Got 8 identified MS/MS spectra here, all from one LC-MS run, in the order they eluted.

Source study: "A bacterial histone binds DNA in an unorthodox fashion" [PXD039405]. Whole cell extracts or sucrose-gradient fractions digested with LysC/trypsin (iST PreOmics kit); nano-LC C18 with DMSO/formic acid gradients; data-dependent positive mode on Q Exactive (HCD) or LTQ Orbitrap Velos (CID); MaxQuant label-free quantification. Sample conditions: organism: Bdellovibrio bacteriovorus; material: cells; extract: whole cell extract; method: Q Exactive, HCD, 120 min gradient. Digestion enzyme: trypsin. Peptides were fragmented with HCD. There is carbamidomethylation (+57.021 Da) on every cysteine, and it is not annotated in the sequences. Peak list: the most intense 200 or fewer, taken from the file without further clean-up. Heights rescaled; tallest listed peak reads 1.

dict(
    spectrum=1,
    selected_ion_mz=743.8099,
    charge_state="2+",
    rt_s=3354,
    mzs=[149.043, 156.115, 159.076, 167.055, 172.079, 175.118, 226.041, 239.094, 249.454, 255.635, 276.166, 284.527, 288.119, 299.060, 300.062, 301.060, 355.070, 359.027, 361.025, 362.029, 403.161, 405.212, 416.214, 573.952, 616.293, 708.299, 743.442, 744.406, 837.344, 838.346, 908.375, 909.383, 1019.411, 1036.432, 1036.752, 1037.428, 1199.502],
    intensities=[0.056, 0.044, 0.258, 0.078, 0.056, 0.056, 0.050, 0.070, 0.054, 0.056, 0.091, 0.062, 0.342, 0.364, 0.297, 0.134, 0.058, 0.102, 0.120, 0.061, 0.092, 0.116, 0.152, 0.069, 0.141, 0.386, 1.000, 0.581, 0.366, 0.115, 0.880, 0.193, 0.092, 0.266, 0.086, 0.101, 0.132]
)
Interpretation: SAEYQAEGMDETR (confident)
Error: +0.7 ppm
Order taken from the database: S1-A2, G8-D10
Peak labels: 175.118 (y1) | 276.166 (y2) | 405.212 (y3) | 708.299 (y6) | 837.344 (y7) | 908.375 (y8) | 1036.432 (y9) | 1199.502 (y10) | 159.076 (b2) | 288.119 (b3) | 1019.411 (y9-NH3) | 838.346 (y7 isotope) | 909.383 (y8 isotope) | 1037.428 (y9 isotope)

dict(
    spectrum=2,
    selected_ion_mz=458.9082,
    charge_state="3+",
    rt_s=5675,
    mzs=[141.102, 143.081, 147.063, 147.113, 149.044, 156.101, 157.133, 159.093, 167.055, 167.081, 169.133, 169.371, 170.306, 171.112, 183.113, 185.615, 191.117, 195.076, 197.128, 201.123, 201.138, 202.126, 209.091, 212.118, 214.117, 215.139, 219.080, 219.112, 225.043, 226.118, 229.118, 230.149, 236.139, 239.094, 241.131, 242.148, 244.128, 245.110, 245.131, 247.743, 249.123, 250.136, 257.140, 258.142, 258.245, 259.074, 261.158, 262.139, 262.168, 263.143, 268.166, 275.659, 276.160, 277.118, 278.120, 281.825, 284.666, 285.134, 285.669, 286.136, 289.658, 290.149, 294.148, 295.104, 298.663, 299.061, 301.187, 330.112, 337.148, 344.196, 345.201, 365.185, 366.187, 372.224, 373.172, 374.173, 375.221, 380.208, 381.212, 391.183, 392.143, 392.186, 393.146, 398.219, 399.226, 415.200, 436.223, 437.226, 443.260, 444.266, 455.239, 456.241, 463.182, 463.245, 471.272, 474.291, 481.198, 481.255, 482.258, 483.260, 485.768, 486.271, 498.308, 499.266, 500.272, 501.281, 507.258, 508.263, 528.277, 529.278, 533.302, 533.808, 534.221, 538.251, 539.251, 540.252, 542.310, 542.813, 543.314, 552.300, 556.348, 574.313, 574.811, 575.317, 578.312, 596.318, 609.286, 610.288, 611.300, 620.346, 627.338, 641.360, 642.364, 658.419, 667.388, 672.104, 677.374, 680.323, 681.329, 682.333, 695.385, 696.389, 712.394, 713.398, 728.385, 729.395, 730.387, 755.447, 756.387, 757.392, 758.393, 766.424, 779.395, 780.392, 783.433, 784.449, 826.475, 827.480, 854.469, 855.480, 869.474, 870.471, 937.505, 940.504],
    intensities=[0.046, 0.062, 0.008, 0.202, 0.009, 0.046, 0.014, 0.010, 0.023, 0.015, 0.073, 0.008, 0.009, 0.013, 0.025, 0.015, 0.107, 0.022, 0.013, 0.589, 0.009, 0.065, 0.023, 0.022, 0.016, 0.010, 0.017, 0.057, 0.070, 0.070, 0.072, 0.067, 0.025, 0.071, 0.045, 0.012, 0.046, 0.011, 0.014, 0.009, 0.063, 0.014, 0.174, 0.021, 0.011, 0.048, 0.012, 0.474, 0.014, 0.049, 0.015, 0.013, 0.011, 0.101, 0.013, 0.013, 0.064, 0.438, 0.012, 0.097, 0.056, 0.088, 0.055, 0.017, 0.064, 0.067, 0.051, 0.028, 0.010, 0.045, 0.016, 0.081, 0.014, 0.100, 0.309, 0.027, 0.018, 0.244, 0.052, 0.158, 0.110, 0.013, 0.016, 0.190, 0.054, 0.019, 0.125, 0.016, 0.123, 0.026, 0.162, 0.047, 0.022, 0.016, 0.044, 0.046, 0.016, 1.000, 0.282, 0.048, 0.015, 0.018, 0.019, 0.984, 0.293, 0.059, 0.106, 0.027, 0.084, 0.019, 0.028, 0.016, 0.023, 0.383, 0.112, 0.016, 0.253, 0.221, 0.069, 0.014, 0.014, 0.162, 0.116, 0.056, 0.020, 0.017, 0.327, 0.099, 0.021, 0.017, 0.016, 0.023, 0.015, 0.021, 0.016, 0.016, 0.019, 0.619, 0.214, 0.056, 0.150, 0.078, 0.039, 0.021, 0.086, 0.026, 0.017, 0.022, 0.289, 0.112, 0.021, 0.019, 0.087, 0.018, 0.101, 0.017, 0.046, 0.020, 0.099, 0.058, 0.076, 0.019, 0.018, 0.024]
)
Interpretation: HFLTPVAAFEDK (confident)
Error: +3.5 ppm
Order taken from the database: H1-F2
Peak labels: 147.113 (y1) | 262.139 (y2) | 391.183 (y3) | 538.251 (y4) | 609.286 (y5) | 680.323 (y6) | 779.395 (y7) | 285.134 (b2) | 398.219 (b3) | 499.266 (b4) | 250.136 (b4(2+)) | 596.318 (b5) | 298.663 (b5(2+)) | 695.385 (b6) | 766.424 (b7) | 244.128 (y2-H2O) | 245.110 (y2-NH3) | 373.172 (y3-H2O) | 380.208 (b3-H2O) | 481.255 (b4-H2O) | 241.131 (b4-H2O(2+)) | 578.312 (b5-H2O) | 289.658 (b5-H2O(2+)) | 677.374 (b6-H2O) | 257.140 (a2) | 471.272 (a4) | 667.388 (a6) | 143.081 (int. AA) | 169.133 (int. PV-CO) | 171.112 (int. VA) | 191.117 (int. AF-CO) | 197.128 (int. PV) | 215.139 (int. LT) | 219.112 (int. AF) | 242.148 (int. VAA) | 249.123 (int. FE-CO) | 261.158 (int. FL) | 268.166 (int. PVA) | 277.118 (int. FE) | 290.149 (int. AAF) | 392.143 (int. FED) | 463.182 (int. AFED) | 486.271 (int. PVAAF) | 245.131 (y2-H2O isotope) | 258.142 (a2 isotope) | 263.143 (y2 isotope) | 278.120 (int. FE isotope) | 286.136 (b2 isotope) | 374.173 (y3-H2O isotope) | 381.212 (b3-H2O isotope) | 392.186 (y3 isotope) | 393.146 (int. FED isotope) | 399.226 (b3 isotope) | 482.258 (b4-H2O isotope) | 483.260 (b4-H2O 2nd isotope) | 500.272 (b4 isotope) | 539.251 (y4 isotope) | 540.252 (y4 2nd isotope) | 610.288 (y5 isotope) | 681.329 (y6 isotope) | 682.333 (y6 2nd isotope) | 696.389 (b6 isotope) | 780.392 (y7 isotope)

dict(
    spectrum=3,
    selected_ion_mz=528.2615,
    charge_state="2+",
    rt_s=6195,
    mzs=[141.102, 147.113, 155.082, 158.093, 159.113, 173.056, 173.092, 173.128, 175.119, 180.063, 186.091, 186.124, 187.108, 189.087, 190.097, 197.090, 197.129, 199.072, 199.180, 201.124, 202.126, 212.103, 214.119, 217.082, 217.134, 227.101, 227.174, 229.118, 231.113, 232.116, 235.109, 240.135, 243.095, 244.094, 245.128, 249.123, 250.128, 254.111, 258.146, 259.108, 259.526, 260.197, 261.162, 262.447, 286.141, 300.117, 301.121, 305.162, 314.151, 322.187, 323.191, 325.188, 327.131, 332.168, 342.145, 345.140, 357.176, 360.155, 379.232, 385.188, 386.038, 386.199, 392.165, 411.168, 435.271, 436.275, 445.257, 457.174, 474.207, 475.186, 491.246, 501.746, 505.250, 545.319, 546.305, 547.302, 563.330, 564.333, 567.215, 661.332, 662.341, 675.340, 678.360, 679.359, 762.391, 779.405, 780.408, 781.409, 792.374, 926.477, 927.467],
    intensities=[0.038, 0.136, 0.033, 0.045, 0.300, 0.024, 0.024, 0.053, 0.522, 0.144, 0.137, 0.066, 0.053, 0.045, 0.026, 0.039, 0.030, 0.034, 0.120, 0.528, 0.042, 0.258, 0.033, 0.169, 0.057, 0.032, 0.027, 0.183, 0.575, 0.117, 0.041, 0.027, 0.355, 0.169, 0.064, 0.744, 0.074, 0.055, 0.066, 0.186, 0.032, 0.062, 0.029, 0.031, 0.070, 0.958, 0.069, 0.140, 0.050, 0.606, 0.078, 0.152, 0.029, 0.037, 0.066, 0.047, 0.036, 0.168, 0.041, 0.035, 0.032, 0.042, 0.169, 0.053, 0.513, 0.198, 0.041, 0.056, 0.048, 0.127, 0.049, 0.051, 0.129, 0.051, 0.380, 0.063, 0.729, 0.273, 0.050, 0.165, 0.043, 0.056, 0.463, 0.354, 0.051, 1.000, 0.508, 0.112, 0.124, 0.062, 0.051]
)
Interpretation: EFTDQIFR (confident)
Error: +0.1 ppm
Order taken from the database: none
Peak labels: 175.119 (y1) | 322.187 (y2) | 435.271 (y3) | 563.330 (y4) | 678.360 (y5) | 779.405 (y6) | 926.477 (y7) | 158.093 (y1-NH3) | 305.162 (y2-NH3) | 545.319 (y4-H2O) | 546.305 (y4-NH3) | 661.332 (y5-NH3) | 259.108 (b2-H2O) | 360.155 (b3-H2O) | 475.186 (b4-H2O) | 249.123 (a2) | 189.087 (int. TD-CO) | 199.072 (int. TD-H2O) | 217.082 (int. TD) | 244.094 (int. DQ) | 261.162 (int. IF) | 327.131 (int. TDQ-H2O) | 345.140 (int. TDQ) | 357.176 (int. DQI) | 250.128 (a2 isotope) | 323.191 (y2 isotope) | 436.275 (y3 isotope) | 564.333 (y4 isotope) | 662.341 (y5-NH3 isotope) | 679.359 (y5 isotope) | 780.408 (y6 isotope) | 781.409 (y6 2nd isotope)

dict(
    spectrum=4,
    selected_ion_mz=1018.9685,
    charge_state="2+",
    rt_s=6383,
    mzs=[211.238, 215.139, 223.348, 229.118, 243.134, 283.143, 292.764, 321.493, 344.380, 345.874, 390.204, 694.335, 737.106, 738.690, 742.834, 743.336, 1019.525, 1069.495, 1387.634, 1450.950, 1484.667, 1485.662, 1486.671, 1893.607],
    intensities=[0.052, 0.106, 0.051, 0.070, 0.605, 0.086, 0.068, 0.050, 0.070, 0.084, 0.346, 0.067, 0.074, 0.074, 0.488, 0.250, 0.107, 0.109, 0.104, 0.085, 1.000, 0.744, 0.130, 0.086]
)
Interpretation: IEFYPGNFTEYEEDRK (probable)
Error: +3.0 ppm
Order taken from the database: I1-E2, G6-T9, E10-K16
Peak labels: 1387.634 (y11) | 1484.667 (y12) | 742.834 (y12(2+)) | 243.134 (b2) | 390.204 (b3) | 1069.495 (b9) | 215.139 (a2) | 743.336 (y12(2+) isotope) | 1485.662 (y12 isotope) | 1486.671 (y12 2nd isotope)

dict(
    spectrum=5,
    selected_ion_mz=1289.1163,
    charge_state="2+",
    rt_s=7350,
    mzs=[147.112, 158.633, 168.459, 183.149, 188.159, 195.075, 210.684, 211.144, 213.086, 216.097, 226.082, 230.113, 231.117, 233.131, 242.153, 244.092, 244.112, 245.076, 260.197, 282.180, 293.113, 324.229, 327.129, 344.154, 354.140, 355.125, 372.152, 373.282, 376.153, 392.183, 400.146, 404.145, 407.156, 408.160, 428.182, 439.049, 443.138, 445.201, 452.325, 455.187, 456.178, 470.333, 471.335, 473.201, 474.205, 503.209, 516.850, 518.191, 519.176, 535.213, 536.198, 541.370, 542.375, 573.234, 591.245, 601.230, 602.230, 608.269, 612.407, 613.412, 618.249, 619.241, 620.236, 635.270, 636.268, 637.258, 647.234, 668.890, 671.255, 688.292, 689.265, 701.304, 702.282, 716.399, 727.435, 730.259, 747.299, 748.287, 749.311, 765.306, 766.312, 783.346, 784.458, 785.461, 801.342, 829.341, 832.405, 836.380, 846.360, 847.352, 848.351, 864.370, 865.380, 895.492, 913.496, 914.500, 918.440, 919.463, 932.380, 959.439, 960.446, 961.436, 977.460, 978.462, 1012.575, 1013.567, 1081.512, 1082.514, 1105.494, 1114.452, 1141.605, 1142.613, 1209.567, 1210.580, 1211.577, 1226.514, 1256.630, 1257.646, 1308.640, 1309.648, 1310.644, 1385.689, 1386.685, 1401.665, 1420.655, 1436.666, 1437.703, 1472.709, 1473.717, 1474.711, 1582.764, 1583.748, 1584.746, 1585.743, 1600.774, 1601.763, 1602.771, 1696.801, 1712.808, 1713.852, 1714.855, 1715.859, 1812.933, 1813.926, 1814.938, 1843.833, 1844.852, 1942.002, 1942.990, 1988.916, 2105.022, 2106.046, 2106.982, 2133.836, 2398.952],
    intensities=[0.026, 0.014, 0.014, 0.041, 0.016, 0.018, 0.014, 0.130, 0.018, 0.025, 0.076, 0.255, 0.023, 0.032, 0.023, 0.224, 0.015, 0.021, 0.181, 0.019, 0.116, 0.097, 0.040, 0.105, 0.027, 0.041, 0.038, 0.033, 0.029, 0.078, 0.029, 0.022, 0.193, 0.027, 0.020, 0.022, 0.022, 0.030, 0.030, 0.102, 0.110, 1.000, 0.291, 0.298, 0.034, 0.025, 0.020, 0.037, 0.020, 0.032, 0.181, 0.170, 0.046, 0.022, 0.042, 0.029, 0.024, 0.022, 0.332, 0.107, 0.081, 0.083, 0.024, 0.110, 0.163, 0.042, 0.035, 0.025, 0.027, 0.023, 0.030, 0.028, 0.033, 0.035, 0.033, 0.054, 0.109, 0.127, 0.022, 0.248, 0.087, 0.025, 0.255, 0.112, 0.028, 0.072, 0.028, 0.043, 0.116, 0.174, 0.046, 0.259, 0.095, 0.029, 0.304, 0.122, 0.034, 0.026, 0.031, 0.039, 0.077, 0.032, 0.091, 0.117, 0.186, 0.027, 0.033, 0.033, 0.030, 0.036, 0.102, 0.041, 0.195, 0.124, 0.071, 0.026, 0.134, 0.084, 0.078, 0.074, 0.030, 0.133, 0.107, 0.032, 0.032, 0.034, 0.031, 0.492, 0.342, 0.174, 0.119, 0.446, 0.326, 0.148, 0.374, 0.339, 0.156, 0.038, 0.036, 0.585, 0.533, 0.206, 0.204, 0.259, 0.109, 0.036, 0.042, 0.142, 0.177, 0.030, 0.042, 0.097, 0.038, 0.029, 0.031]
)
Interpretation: TQNEYEVIQSEDEVEGDAAPLLK (confident)
Error: +2.0 ppm
Order taken from the database: T1-Q2
Peak labels: 147.112 (y1) | 260.197 (y2) | 373.282 (y3) | 470.333 (y4) | 541.370 (y5) | 612.407 (y6) | 727.435 (y7) | 784.458 (y8) | 913.496 (y9) | 1012.575 (y10) | 1141.605 (y11) | 1256.630 (y12) | 1385.689 (y13) | 1472.709 (y14) | 1600.774 (y15) | 1713.852 (y16) | 1812.933 (y17) | 2105.022 (y19) | 230.113 (b2) | 344.154 (b3) | 473.201 (b4) | 636.268 (b5) | 765.306 (b6) | 864.370 (b7) | 977.460 (b8) | 452.325 (y4-H2O) | 895.492 (y9-H2O) | 1582.764 (y15-H2O) | 1583.748 (y15-NH3) | 1696.801 (y16-NH3) | 213.086 (b2-NH3) | 327.129 (b3-NH3) | 455.187 (b4-H2O) | 456.178 (b4-NH3) | 618.249 (b5-H2O) | 619.241 (b5-NH3) | 747.299 (b6-H2O) | 748.287 (b6-NH3) | 846.360 (b7-H2O) | 847.352 (b7-NH3) | 959.439 (b8-H2O) | 960.446 (b8-NH3) | 445.201 (a4) | 608.269 (a5) | 836.380 (a7) | 183.149 (int. PL-CO) | 211.144 (int. PL) | 216.097 (int. QS) | 226.082 (int. NE-H2O) | 244.092 (int. NE) | 245.076 (int. ED) | 282.180 (int. APL) | 293.113 (int. EY) | 324.229 (int. PLL) | 354.140 (int. QNE-H2O) | 372.152 (int. QNE) | 392.183 (int. YEV) | 407.156 (int. NEY) | 535.213 (int. QNEY) | 536.198 (int. NEYE) | 231.117 (b2 isotope) | 408.160 (int. NEY isotope) | 471.335 (y4 isotope) | 474.205 (b4 isotope) | 542.375 (y5 isotope) | 613.412 (y6 isotope) | 766.312 (b6 isotope) | 785.461 (y8 isotope) | 848.351 (b7-NH3 isotope) | 865.380 (b7 isotope) | 914.500 (y9 isotope) | 1142.613 (y11 isotope) | 1386.685 (y13 isotope) | 1473.717 (y14 isotope) | 1474.711 (y14 2nd isotope) | 1584.746 (y15-NH3 isotope) | 1585.743 (y15-NH3 2nd isotope) | 1714.855 (y16 isotope) | 1715.859 (y16 2nd isotope) | 1813.926 (y17 isotope) | 1814.938 (y17 2nd isotope)
Probable co-eluting peptide: M(+15.99)LDGTAGAMEFQVGAYSDENNVIK [z=2] - 376.153 (b3) | 1081.512 (y9) | 1209.567 (y11) | 1308.640 (y12) | 1712.808 (y15)

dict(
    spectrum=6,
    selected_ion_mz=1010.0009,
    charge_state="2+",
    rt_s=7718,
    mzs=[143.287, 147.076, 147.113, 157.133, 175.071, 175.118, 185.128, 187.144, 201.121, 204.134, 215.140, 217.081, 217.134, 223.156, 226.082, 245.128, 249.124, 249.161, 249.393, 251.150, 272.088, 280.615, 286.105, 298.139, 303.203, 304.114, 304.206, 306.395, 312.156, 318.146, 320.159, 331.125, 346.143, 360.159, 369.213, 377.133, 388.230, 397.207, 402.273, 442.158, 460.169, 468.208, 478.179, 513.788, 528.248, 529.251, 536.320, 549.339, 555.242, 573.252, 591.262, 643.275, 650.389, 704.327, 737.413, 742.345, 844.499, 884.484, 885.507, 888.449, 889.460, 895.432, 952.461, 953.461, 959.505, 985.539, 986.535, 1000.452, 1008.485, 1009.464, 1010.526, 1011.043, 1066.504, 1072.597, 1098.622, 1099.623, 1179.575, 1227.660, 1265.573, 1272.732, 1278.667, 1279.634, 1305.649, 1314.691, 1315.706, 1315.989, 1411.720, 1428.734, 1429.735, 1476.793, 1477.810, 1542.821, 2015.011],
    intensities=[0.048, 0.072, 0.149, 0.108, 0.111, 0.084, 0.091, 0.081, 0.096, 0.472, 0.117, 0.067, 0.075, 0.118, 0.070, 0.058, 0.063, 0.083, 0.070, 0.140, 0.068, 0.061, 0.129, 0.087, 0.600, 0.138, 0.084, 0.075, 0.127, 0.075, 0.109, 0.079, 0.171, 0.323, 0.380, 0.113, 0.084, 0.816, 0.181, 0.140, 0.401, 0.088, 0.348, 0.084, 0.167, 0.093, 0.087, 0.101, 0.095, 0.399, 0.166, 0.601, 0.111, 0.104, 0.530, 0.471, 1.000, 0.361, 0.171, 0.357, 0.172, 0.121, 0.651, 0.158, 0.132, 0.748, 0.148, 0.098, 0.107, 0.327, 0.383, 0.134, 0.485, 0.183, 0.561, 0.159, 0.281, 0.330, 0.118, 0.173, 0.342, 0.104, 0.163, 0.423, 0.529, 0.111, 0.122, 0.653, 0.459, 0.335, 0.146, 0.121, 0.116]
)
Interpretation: SSSDTLNSELTFSTFVVGK (confident)
Error: +1.4 ppm
Order taken from the database: S3-D4
Peak labels: 147.113 (y1) | 204.134 (y2) | 303.203 (y3) | 402.273 (y4) | 549.339 (y5) | 650.389 (y6) | 737.413 (y7) | 884.484 (y8) | 985.539 (y9) | 1098.622 (y10) | 1227.660 (y11) | 1314.691 (y12) | 1428.734 (y13) | 175.071 (b2) | 377.133 (b4) | 478.179 (b5) | 591.262 (b6) | 1411.720 (y13-NH3) | 460.169 (b5-H2O) | 573.252 (b6-H2O) | 147.076 (a2) | 286.105 (int. SDT-H2O) | 304.114 (int. SDT) | 331.125 (int. NSE) | 304.206 (y3 isotope) | 986.535 (y9 isotope) | 1099.623 (y10 isotope) | 1315.706 (y12 isotope) | 1429.735 (y13 isotope)

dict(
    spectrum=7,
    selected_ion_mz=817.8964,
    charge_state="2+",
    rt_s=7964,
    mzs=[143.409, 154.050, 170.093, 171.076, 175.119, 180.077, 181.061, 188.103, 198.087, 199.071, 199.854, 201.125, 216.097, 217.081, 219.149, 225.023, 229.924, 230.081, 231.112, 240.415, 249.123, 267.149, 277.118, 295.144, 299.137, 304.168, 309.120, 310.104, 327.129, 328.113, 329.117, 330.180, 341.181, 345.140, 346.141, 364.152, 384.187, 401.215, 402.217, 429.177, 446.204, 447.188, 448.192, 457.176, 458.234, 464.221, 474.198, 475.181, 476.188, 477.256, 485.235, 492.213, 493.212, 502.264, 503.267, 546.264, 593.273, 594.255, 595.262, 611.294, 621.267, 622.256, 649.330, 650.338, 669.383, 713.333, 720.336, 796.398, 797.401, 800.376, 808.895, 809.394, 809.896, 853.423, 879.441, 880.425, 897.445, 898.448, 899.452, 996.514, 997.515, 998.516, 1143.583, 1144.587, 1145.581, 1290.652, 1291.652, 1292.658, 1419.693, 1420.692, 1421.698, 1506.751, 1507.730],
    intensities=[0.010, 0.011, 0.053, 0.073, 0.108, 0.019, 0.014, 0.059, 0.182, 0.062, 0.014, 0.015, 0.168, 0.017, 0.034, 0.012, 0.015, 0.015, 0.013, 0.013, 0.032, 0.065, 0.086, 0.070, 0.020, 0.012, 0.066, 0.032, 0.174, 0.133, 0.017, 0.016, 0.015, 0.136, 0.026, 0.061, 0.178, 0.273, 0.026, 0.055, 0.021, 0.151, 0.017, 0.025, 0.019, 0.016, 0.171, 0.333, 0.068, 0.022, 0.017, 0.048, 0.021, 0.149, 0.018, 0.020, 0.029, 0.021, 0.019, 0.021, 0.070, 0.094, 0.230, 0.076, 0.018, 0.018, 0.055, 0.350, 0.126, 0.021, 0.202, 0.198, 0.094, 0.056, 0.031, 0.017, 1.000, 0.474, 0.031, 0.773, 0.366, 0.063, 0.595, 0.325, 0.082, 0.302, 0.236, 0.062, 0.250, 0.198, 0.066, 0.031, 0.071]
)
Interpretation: QSEFFVTFFTPER (confident)
Error: +0.4 ppm
Order taken from the database: Q1-S2, P11-E12
Peak labels: 175.119 (y1) | 401.215 (y3) | 502.264 (y4) | 649.330 (y5) | 796.398 (y6) | 897.445 (y7) | 996.514 (y8) | 1143.583 (y9) | 1290.652 (y10) | 1419.693 (y11) | 216.097 (b2) | 345.140 (b3) | 492.213 (b4) | 384.187 (y3-NH3) | 485.235 (y4-NH3) | 879.441 (y7-H2O) | 880.425 (y7-NH3) | 198.087 (b2-H2O) | 199.071 (b2-NH3) | 327.129 (b3-H2O) | 328.113 (b3-NH3) | 474.198 (b4-H2O) | 475.181 (b4-NH3) | 621.267 (b5-H2O) | 622.256 (b5-NH3) | 720.336 (b6-H2O) | 188.103 (a2) | 808.895 (precursor-H2O(2+)) | 201.125 (int. VT) | 217.081 (int. SE) | 231.112 (int. TF-H2O) | 249.123 (int. TF) | 267.149 (int. FF-CO) | 277.118 (int. EF) | 295.144 (int. FF) | 346.141 (int. SEF-H2O) | 364.152 (int. SEF) | 329.117 (b3-NH3 isotope) | 402.217 (y3 isotope) | 476.188 (b4-NH3 isotope) | 493.212 (b4 isotope) | 503.267 (y4 isotope) | 650.338 (y5 isotope) | 797.401 (y6 isotope) | 809.394 (precursor-H2O(2+) isotope) | 809.896 (precursor-H2O(2+) 2nd isotope) | 898.448 (y7 isotope) | 899.452 (y7 2nd isotope) | 997.515 (y8 isotope) | 998.516 (y8 2nd isotope) | 1144.587 (y9 isotope) | 1145.581 (y9 2nd isotope) | 1291.652 (y10 isotope) | 1292.658 (y10 2nd isotope) | 1420.692 (y11 isotope) | 1421.698 (y11 2nd isotope)

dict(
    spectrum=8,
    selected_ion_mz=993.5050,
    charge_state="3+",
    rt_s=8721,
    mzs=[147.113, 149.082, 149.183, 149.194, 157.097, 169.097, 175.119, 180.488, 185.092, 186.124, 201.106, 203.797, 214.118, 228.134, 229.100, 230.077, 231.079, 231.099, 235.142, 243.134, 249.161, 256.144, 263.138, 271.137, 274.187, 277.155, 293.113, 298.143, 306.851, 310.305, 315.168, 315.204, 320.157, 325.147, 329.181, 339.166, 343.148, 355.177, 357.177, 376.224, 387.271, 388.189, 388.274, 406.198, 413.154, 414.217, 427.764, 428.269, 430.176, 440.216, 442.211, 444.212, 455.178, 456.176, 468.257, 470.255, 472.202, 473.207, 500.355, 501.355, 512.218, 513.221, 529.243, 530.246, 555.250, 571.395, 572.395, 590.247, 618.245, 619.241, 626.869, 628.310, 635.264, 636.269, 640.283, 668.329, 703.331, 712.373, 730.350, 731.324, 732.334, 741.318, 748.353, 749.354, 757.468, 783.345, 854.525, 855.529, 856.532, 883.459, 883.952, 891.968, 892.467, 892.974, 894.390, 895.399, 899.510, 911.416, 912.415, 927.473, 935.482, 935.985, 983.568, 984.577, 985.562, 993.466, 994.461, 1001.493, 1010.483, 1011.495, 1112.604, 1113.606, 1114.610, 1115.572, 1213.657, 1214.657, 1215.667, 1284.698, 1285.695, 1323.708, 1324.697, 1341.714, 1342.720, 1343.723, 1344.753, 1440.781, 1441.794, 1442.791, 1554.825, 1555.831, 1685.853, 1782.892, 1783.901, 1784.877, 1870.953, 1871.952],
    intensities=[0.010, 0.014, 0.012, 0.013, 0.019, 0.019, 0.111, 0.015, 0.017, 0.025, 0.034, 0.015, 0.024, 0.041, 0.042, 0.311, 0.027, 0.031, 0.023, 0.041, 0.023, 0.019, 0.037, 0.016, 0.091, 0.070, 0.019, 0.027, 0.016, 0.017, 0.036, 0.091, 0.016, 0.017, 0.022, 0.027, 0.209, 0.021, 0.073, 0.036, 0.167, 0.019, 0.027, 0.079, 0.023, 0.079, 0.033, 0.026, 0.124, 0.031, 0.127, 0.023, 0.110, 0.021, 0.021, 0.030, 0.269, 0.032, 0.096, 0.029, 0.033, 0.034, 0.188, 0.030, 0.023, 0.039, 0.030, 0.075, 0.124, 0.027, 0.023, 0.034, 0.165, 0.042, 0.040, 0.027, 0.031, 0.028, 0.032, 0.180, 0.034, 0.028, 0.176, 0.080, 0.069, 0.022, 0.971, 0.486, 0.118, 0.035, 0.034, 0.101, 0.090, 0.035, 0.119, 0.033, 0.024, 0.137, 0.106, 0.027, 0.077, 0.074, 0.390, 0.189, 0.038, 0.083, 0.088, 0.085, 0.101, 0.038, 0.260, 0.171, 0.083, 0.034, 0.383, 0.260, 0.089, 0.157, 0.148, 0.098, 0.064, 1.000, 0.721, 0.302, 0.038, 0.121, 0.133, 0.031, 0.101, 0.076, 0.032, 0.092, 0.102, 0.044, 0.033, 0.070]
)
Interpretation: DNLEYLYVVSPMNVGATEEPWALIVR (confident)
Error: +1.2 ppm
Order taken from the database: D1-N2, L3-E4
Peak labels: 175.119 (y1) | 274.187 (y2) | 387.271 (y3) | 500.355 (y4) | 571.395 (y5) | 757.468 (y6) | 854.525 (y7) | 427.764 (y7(2+)) | 983.568 (y8) | 1112.604 (y9) | 1213.657 (y10) | 1284.698 (y11) | 1341.714 (y12) | 1440.781 (y13) | 1554.825 (y14) | 1685.853 (y15) | 891.968 (y16(2+)) | 935.482 (y17(2+)) | 230.077 (b2) | 472.202 (b4) | 635.264 (b5) | 748.353 (b6) | 911.416 (b7) | 1010.483 (b8) | 1323.708 (y12-H2O) | 712.373 (y13-NH3(2+)) | 883.459 (y16-NH3(2+)) | 325.147 (b3-H2O) | 455.178 (b4-NH3) | 618.245 (b5-NH3) | 730.350 (b6-H2O) | 731.324 (b6-NH3) | 894.390 (b7-NH3) | 315.168 (a3) | 444.212 (a4) | 157.097 (int. VG) | 185.092 (int. SP) | 186.124 (int. NV-CO) | 201.106 (int. PM-CO) | 214.118 (int. NV) | 228.134 (int. NL) | 229.100 (int. PM) | 231.099 (int. TE) | 235.142 (int. YV-CO) | 243.134 (int. LE) | 249.161 (int. YL-CO) | 263.138 (int. YV) | 277.155 (int. YL) | 293.113 (int. EY) | 329.181 (int. VGAT) | 339.166 (int. NLE-H2O) | 355.177 (int. PWA) | 357.177 (int. NLE) | 376.224 (int. LYV) | 388.189 (int. LEY-H2O) | 406.198 (int. LEY) | 430.176 (int. SPMN) | 440.216 (int. YLY) | 442.211 (int. PMNV) | 468.257 (int. PWAL) | 231.079 (b2 isotope) | 388.274 (y3 isotope) | 428.269 (y7(2+) isotope) | 473.207 (b4 isotope) | 501.355 (y4 isotope) | 572.395 (y5 isotope) | 636.269 (b5 isotope) | 749.354 (b6 isotope) | 855.529 (y7 isotope) | 856.532 (y7 2nd isotope) | 892.467 (y16(2+) isotope) | 892.974 (y16(2+) 2nd isotope) | 895.399 (b7-NH3 isotope) | 912.415 (b7 isotope) | 935.985 (y17(2+) isotope) | 984.577 (y8 isotope) | 1011.495 (b8 isotope) | 1113.606 (y9 isotope) | 1114.610 (y9 2nd isotope) | 1214.657 (y10 isotope) | 1215.667 (y10 2nd isotope) | 1285.695 (y11 isotope) | 1342.720 (y12 isotope) | 1343.723 (y12 2nd isotope) | 1441.794 (y13 isotope) | 1442.791 (y13 2nd isotope) | 1555.831 (y14 isotope)